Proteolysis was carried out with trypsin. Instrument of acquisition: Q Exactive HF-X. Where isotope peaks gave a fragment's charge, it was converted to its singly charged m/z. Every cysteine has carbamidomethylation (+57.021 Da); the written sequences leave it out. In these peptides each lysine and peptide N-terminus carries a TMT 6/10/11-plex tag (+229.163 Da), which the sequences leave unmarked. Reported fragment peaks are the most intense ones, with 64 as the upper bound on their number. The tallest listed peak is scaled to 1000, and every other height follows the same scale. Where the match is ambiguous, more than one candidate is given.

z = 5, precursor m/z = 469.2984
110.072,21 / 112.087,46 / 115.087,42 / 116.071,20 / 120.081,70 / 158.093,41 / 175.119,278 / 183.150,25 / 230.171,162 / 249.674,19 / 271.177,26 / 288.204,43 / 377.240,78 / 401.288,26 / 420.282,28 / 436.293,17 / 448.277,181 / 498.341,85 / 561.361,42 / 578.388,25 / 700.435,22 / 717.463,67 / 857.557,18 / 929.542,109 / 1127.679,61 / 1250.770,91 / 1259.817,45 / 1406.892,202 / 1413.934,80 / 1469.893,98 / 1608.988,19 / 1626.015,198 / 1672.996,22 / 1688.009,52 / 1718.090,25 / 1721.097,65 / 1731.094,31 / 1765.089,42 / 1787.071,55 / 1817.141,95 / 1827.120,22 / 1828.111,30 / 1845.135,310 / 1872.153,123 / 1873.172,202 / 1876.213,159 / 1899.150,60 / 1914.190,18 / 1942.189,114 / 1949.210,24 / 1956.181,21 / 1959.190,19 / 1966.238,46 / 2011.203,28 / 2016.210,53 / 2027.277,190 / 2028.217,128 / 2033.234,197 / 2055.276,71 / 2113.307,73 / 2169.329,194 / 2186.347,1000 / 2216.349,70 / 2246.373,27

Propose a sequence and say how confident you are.
FAIRPDKKSNPIIR (confidence 99%)

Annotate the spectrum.
1845.135: b10
175.119: y1
1626.015: y10
2027.277: a12
448.277: b2
230.171: cleaved tag
1942.189: b11
929.542: b6
1817.141: a10
498.341: y4
1413.934: y8
377.240: b1
2055.276: b12
120.081: immonium F
717.463: b4
1966.238: y13
112.087: immonium R-NH3
288.204: y2
1765.089: y11-NH3
561.361: b3
158.093: y1-NH3
1731.094: b9
1828.111: b10-NH3
420.282: a2
271.177: y2-NH3
401.288: y3
1949.210: y13-NH3
700.435: b4-NH3
1827.120: b10-H2O
249.674: y4²⁺
1608.988: y10-NH3
1914.190: a11